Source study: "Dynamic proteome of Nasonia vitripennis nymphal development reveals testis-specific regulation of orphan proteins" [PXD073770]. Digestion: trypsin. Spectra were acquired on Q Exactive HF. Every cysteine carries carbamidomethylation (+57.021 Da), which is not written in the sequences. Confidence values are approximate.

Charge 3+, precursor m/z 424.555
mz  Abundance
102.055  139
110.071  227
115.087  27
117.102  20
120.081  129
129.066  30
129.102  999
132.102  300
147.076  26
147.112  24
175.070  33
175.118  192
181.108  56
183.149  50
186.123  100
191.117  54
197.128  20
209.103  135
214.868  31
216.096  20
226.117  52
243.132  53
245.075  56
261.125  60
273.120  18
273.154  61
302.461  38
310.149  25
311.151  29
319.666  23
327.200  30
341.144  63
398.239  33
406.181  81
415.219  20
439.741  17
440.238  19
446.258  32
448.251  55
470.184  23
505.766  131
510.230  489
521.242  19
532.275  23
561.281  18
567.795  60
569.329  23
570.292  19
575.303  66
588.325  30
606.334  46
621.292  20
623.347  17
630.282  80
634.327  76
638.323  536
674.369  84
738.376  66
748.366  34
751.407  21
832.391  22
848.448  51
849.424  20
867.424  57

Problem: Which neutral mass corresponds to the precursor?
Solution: The value is 1270.643 Da, the product of (m/z − 1.00728) and 3.

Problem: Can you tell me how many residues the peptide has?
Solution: 11 residues long.

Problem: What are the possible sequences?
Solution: HATNPLKGYDR (0.99)

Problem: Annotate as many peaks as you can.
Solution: 110.071 [immonium H], 175.118 [y1], 181.108 [a2], 209.103 [b2], 261.125 [b5++], 273.120 [y2-NH3], 310.149 [b3], 311.151 [y5-NH3++], 319.666 [y5++], 406.181 [b4-H2O], 510.230 [y4], 521.242 [b5], 532.275 [y9++], 567.795 [y10++], 606.334 [a6], 621.292 [y5-NH3], 634.327 [b6], 638.323 [y5], 751.407 [y6], 848.448 [y7]

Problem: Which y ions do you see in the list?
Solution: y1, y4, y5, y6, y7, y9 and y10.

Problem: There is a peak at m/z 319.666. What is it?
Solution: For m/z 319.666, the assignment is y5++: the last 5 residues (KGYDR), charge 2+.

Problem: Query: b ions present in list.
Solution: b2, b3, b5 and b6.